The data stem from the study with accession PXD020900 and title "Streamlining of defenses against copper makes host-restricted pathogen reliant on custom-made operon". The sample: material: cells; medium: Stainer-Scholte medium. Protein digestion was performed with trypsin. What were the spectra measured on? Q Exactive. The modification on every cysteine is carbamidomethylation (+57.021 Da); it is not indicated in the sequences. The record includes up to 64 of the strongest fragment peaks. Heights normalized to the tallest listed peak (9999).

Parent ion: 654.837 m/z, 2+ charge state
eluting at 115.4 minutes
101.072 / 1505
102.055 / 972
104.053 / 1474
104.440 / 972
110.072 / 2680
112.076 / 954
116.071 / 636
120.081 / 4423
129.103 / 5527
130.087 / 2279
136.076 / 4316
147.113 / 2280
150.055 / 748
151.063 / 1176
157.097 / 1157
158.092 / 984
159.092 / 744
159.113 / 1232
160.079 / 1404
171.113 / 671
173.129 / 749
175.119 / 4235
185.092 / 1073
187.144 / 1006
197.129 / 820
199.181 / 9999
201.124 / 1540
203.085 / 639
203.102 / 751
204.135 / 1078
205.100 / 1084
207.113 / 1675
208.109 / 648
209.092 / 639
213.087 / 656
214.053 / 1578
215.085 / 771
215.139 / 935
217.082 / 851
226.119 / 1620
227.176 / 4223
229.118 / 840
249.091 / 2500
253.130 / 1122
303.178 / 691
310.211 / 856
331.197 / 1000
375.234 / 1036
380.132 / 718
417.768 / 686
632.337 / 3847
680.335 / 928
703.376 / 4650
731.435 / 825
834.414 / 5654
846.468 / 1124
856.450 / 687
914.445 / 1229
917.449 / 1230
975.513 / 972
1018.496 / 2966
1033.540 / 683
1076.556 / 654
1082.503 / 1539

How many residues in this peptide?
The peptide is 12 residues long.

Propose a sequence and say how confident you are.
IITM[+15.9949]MAGAESIR
Confidence: 98%
Alternatives: none

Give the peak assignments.
  102.055 imm. E
  104.053 imm. M
  158.092 y(1)-NH3
  175.119 y(1)
  199.181 a(2)
  227.176 b(2)
  310.211 b(3)-H2O
  375.234 y(3)
  380.132 int(TM[+15.9949]M)
  632.337 y(6)
  703.376 y(7)
  834.414 y(8)
  917.449 y(9)-CH4SO
  1018.496 y(10)-CH4SO
  1082.503 y(10)